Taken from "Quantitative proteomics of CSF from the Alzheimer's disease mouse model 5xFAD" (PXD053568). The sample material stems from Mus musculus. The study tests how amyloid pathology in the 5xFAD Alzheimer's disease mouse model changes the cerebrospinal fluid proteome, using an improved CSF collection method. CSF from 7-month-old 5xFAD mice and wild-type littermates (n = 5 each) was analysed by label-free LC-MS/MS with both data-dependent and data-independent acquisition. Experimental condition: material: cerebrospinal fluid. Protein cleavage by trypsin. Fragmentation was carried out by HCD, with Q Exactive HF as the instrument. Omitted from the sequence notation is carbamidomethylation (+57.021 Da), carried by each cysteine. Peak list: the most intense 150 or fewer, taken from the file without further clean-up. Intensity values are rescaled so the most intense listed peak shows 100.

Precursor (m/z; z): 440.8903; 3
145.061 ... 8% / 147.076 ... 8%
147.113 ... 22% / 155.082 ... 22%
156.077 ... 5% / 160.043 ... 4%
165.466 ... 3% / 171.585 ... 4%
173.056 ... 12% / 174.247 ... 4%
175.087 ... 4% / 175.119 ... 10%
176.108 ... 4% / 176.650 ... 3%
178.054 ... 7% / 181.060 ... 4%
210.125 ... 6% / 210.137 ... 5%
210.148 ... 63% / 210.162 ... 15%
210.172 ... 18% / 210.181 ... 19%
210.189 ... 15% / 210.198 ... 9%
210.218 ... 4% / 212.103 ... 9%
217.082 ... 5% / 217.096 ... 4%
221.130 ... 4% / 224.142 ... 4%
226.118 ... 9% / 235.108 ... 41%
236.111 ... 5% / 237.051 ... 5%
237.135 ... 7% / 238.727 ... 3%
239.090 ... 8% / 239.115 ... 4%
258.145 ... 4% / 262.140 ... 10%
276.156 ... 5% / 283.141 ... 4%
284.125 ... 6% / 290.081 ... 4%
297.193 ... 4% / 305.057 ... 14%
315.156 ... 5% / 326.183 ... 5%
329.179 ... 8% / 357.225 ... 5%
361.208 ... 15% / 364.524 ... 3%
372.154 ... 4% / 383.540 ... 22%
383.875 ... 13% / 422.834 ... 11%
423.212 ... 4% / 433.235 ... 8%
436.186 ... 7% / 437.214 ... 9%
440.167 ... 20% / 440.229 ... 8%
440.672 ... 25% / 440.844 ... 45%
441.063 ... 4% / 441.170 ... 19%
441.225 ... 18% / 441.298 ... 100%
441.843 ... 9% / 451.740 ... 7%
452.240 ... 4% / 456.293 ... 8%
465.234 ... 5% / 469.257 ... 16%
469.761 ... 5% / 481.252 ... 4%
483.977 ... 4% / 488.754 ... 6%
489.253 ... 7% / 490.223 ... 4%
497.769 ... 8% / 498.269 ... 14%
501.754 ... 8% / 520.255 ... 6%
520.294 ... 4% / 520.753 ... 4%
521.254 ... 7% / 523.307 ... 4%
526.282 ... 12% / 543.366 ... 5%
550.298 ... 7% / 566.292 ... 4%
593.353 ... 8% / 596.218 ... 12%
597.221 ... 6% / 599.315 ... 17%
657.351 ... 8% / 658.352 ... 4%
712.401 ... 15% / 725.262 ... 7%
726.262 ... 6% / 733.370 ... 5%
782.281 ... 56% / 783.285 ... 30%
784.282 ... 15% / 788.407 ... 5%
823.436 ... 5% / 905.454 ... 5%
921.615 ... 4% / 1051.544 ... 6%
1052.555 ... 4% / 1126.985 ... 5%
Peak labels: 145.06 a2+; 147.11 y1+; 173.06 b2+; 212.10 int. PGG; 262.14 y2+; 283.14 int. GPQ; 361.21 y3+; 383.54 y11+++; 383.88 y11+++ iso1; 437.21 int. PGGPQ; 469.26 y8++; 469.76 y8++ iso1; 489.25 y9-NH3++; 497.77 y9++; 498.27 y4+; 521.25 b11-H2O++; 526.28 y10++; 550.30 int. PGGPQL; 566.29 y11-NH3++; 599.32 y5+; 712.40 y6+; 823.44 y7-NH3+; 1051.54 y10+; 1052.56 y10+ iso1
Putative peptide: GDPGGPQLTHVDK (confident, 99%)
Mods: none
Monoisotopic mass: 1319.6470 Da
Error: +1.6 ppm
Matched intensity: 21%
Bonds covered: 10 of 12
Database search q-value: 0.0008
Taxon: Mus musculus